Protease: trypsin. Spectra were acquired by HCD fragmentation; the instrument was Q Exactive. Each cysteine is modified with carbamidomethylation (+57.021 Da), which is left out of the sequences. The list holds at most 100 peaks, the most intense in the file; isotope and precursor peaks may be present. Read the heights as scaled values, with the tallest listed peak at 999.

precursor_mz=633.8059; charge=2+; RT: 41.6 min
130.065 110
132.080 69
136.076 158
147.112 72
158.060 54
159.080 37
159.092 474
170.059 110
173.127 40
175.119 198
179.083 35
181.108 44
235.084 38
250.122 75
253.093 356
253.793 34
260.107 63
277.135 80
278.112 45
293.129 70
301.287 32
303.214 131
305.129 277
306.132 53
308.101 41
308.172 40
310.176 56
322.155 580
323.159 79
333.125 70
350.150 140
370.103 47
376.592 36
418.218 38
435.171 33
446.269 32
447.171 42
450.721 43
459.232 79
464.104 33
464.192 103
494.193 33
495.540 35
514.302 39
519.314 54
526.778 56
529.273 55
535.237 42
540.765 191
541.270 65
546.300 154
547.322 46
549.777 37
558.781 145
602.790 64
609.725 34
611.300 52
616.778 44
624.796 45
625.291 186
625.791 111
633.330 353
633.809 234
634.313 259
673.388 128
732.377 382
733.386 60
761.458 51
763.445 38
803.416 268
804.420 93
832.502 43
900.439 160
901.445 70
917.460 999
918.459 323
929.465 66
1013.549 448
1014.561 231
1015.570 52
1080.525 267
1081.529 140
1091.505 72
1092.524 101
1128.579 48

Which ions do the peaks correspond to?
175.119: y1
303.214: y2
546.300: y4
732.377: y5
803.416: y6
917.460: y7
459.232: y7^2+
1080.525: y8
540.765: y8^2+
350.150: b2
464.192: b3
529.273: y4-NH3
900.439: y7-NH3
450.721: y7-NH3^2+
447.171: b3-NH3
322.155: a2
624.796: parent-H2O^2+
625.291: parent-NH3^2+
633.809: parent^2+
278.112: internal YN
136.076: Imm-Y
159.092: Imm-W
323.159: a2 M+1
541.270: y8^2+ M+1
625.791: parent-NH3^2+ M+1
634.313: parent^2+ M+1
733.386: y5 M+1
804.420: y6 M+1
901.445: y7-NH3 M+1
918.459: y7 M+1
1081.529: y8 M+1

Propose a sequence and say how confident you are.
#1 WYNAWNEKR	high

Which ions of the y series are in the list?
y1, y2, y4, y5, y6, y7 and y8.

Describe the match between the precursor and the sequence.
That is an error of +2.4 ppm, since the calculated m/z is 633.8044.